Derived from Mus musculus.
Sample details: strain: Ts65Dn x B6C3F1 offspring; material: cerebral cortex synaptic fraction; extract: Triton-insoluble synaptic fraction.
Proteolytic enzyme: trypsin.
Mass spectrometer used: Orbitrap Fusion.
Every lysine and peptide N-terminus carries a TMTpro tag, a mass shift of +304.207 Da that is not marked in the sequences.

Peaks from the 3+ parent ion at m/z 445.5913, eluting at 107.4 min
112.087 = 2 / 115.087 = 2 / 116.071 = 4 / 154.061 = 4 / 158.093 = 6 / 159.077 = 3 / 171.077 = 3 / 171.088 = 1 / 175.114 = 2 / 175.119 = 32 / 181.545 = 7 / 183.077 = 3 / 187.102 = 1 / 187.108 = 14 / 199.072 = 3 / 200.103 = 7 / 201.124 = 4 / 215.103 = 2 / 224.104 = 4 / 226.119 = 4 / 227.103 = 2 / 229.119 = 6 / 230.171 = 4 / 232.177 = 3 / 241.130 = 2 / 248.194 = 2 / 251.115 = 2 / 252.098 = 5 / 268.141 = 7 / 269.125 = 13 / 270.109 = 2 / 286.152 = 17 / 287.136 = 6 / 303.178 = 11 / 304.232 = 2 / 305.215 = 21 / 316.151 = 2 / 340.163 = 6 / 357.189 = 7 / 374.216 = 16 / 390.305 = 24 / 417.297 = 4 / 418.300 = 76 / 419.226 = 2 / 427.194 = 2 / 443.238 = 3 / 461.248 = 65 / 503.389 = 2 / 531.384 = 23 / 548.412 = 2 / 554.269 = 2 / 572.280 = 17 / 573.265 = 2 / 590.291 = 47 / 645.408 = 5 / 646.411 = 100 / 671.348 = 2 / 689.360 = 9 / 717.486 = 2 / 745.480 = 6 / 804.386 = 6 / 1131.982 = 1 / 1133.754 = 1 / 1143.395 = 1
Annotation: 175.119 y1 +R, 303.178 y2 +Q, 374.216 y3 +A, 461.248 y4 +S, 590.291 y5 +E, 689.360 y6 +V, 804.386 y7 +D, 418.300 b1 +L, 531.384 b2 +L, 646.411 b3 +D, 745.480 b4 +V, 158.093 y1-NH3, 286.152 y2-NH3, 357.189 y3-NH3, 443.238 y4-H2O, 572.280 y5-H2O, 573.265 y5-NH3, 287.136 y5-NH3 2+, 671.348 y6-H2O, 390.305 a1, 503.389 a2, 717.486 a4, 159.077 int SA, 187.108 int DV-CO, 200.103 int AQ, 201.124 int LD-CO, 215.103 int DV, 229.119 int LD, 316.151 int VES, 112.087 immonium R-NH3, 305.215 tag ion
Possible peptides:
* LLDVESAQR	0.99
PTMs: only the fixed ones
Molecular formula: C51[13C]7H100N14[15N]2O19
Theoretical neutral mass: 1333.7526 Da
Error: -0.4 ppm
Share of listed intensity explained: 83%
Protein's organism: Mus musculus
Order not shown by the fragments: none